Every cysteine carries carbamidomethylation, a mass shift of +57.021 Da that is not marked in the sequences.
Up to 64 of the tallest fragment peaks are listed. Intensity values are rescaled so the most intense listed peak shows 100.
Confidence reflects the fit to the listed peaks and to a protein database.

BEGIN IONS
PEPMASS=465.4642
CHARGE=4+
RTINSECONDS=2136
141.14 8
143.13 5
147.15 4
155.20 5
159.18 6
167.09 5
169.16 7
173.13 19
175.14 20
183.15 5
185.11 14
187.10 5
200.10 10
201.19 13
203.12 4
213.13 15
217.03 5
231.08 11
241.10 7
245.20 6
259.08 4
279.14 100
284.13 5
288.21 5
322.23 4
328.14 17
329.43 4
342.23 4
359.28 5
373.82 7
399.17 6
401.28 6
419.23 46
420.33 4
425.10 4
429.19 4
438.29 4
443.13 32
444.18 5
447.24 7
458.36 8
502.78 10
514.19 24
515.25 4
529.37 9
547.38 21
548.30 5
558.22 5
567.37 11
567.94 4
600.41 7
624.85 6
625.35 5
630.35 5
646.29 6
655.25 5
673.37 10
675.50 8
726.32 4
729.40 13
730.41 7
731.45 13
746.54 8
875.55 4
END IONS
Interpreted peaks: a2 141.14, b2 169.16, y1 175.14, b4++ 200.10, b3 284.13, y2 322.23, b4 399.17, y3-H2O 401.28, y3 419.23, y3 isotope 420.33, y8++ 502.78, b5 514.19, b5 isotope 515.25, y4-H2O 529.37, y4 547.38, y9++ 567.37, y10++ 624.85, y11++ 673.37, y5 675.50, b7 726.32, y6-NH3 729.40, y6-NH3 isotope 730.41, y6 746.54, y7 875.55
Peptide call: APDDDPDEEEAKKPFR, firm, 99%
PTMs: none | Backbone bonds with an ion: 14 of 15 | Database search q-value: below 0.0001 | Measured neutral mass: 1857.828 Da | Order not fixed by the main ion series: A1-P2

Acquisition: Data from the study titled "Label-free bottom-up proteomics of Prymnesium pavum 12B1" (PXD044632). Taxon: Prymnesium parvum. Experimental condition: strain: 12B1; material: lyophilized cell pellet; extract: tryptic peptides (urea/SDS lysate). Proteins were proteolysed with trypsin. Fragmentation was carried out by HCD, with Orbitrap Fusion as the instrument. Fragment masses are of low resolution, good to about 0.5 m/z.